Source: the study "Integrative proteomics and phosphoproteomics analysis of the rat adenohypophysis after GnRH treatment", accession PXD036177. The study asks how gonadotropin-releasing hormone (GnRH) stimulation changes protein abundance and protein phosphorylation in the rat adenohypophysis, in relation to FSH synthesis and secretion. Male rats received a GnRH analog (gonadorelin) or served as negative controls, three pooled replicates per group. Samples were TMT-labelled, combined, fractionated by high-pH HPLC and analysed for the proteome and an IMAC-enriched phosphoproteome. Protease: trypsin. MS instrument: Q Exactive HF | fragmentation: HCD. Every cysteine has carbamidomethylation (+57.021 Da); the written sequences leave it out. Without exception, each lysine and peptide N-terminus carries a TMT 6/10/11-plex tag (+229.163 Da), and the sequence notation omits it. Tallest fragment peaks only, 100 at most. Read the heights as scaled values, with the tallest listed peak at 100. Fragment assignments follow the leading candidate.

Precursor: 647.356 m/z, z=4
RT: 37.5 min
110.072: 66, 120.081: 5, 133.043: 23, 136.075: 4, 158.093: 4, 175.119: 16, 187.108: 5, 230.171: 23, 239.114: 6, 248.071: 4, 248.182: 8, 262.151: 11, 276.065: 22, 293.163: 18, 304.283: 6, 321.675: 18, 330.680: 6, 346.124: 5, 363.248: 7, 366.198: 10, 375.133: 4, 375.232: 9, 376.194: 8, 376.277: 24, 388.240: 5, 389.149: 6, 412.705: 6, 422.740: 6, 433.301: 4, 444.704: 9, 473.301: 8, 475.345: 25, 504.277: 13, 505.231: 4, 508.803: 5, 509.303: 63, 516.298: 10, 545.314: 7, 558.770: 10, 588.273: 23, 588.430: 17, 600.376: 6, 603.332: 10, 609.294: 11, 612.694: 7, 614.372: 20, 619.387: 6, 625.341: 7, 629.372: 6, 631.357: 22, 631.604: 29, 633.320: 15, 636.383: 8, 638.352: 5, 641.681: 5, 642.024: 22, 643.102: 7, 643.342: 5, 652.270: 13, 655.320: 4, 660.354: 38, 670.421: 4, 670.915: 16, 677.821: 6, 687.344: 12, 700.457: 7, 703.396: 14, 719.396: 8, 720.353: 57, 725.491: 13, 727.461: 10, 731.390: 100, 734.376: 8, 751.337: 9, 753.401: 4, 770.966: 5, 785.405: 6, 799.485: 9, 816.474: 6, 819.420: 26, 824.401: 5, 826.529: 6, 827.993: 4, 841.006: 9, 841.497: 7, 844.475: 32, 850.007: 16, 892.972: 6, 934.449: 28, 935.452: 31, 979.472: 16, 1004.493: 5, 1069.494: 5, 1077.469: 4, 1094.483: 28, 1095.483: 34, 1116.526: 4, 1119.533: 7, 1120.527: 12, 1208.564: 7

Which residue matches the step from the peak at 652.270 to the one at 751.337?
It works out to 99.067, which fits valine (V) (residue mass 99.068).

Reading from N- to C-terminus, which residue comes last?
Arginine, written R.

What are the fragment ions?
175.119 y1, 376.194 y4, 652.270 y6, 751.337 y7, 444.704 y8^2, 785.405 y15^2, 545.314 b3, 509.303 b5^2, 614.372 b7^2, 670.915 b8^2, 727.461 b9^2, 770.966 b10^2, 799.485 b11^2, 850.007 b12^2, 612.694 b13^3, 158.093 y1-NH3, 588.273 y6-CH4SO, 687.344 y7-CH4SO, 824.401 y8-CH4SO, 412.705 y8-CH4SO^2, 841.006 b12-H2O^2, 841.497 b12-NH3^2, 631.357 parent-CH4SO^4, 643.102 parent-NH3^4, 110.072 H immonium, 230.171 whole tag, 631.604 parent-CH4SO^4 13C

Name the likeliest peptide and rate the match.
SLDKDPLLLSGTHVM(ox)EGSGR
Match confidence: 99%
Probable second peptide in the scan: ASQSGALCDVSEELSR [z=3] - 262.151 y2, 388.240 b2, 504.277 y4, 516.298 b3, 603.332 b4, 633.320 y5, 660.354 b5, 720.353 y6, 731.390 b6, 819.420 y7, 844.475 b7, 934.449 y8, 1094.483 y9, 1119.533 b9